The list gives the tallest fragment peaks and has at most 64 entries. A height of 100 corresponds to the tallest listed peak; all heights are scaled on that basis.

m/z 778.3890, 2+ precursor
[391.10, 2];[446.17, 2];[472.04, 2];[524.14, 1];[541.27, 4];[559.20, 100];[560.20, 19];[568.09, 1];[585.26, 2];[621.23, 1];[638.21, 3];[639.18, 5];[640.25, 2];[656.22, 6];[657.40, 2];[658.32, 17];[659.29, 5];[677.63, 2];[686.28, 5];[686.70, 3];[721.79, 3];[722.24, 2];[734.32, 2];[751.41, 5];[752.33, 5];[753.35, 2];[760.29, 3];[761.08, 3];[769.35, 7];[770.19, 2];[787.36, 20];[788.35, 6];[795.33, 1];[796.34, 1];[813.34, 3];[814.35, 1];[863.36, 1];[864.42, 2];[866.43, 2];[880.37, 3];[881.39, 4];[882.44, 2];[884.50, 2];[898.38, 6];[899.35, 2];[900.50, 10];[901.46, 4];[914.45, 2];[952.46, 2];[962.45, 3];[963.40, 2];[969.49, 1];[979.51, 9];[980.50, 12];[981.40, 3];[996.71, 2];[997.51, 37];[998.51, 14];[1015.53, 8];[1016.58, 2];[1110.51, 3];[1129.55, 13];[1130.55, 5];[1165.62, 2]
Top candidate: LAGGQNDIEVPATDR
Match confidence: 0.99
Molecular formula: C64H106N20O25
Explained intensity: 82%
Order taken from the database: G3-Q5, P11-R15
Assignments: 559.20 y5; 658.32 y6; 787.36 y7; 900.50 y8; 1015.53 y9; 1129.55 y10; 686.28 y13²⁺; 721.79 y14²⁺; 656.22 b7; 898.38 b9; 997.51 b10; 638.21 b7-H2O; 639.18 b7-NH3; 751.41 b8-H2O; 752.33 b8-NH3; 880.37 b9-H2O; 881.39 b9-NH3; 979.51 b10-H2O; 980.50 b10-NH3; 560.20 y5 13C; 657.40 b7 13C; 659.29 y6 13C; 753.35 b8-NH3 13C; 788.35 y7 13C; 899.35 b9 13C; 901.46 y8 13C; 981.40 b10-NH3 13C; 998.51 b10 13C; 1016.58 y9 13C; 1130.55 y10 13C

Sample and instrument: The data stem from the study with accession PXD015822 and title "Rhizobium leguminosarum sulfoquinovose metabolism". The sample analysed here came from Rhizobium cf. leguminosarum. The study examines how Rhizobium leguminosarum metabolises sulfoquinovose by comparing whole-cell proteomes of cultures grown with and without sulfoquinovose. Five biological replicates per growth condition were analysed by label-free quantification. The sample: material: whole cell lysate; treatment: sulfoquinovose. enzyme=trypsin. Spectra were acquired by CID fragmentation; the instrument was LTQ Orbitrap Elite. Fragment masses are of low resolution, good to about 0.5 m/z.